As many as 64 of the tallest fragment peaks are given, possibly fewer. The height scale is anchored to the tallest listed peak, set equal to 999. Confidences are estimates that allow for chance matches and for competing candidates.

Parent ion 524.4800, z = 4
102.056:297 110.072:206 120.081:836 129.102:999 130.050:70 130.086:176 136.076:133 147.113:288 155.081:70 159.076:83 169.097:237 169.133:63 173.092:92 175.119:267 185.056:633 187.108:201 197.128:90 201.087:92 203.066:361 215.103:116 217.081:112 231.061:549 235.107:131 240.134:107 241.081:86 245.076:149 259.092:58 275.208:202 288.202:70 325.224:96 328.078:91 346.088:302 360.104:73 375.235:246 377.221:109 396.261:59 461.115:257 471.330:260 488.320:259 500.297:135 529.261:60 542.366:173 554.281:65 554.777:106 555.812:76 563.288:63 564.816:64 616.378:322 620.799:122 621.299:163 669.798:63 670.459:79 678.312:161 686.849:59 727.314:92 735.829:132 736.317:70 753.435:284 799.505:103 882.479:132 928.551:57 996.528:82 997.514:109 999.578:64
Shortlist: {"DDDDFDDEEAEEKAPVKK": "99%"}
Mods: none | Formula: C87H131N21O39 | Monoisotopic mass: 2093.8913 Da | Error: -0.2 ppm | Bonds covered: 13 of 17 | Protein match: Nucleophosmin (NPM1, P06748) | Protein positions: 177-194 | Organism: Homo sapiens | Measured neutral mass: 2093.891 Da
Peak assignments:
102.056 297 immonium E
110.072 206 n/a
120.081 836 immonium F
129.102 999 y1-H2O
130.050 70 n/a
130.086 176 y1-NH3
136.076 133 n/a
147.113 288 y1
155.081 70 n/a
159.076 83 n/a
169.097 237 n/a
169.133 63 n/a
173.092 92 n/a
175.119 267 n/a
185.056 633 n/a
187.108 201 n/a
197.128 90 n/a
201.087 92 n/a
203.066 361 a2
215.103 116 n/a
217.081 112 n/a
231.061 549 b2
235.107 131 n/a
240.134 107 n/a
241.081 86 n/a
245.076 149 n/a
259.092 58 n/a
275.208 202 y2
288.202 70 n/a
325.224 96 internal-PVK
328.078 91 b3-H2O
346.088 302 b3
360.104 73 internal-DDE
375.235 246 n/a
377.221 109 n/a
396.261 59 internal-KAPV
461.115 257 b4
471.330 260 y4
488.320 259 n/a
500.297 135 y9^2
529.261 60 n/a
542.366 173 y5
554.281 65 n/a
554.777 106 n/a
555.812 76 y10-H2O^2
563.288 63 n/a
564.816 64 y10^2
616.378 322 n/a
620.799 122 n/a
621.299 163 n/a
669.798 63 n/a
670.459 79 y6
678.312 161 n/a
686.849 59 y12^2
727.314 92 n/a
735.829 132 n/a
736.317 70 n/a
753.435 284 n/a
799.505 103 y7
882.479 132 n/a
928.551 57 y8
996.528 82 n/a
997.514 109 n/a
999.578 64 y9

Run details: In terms of species, the sample is from Homo sapiens. Fragmentation by HCD.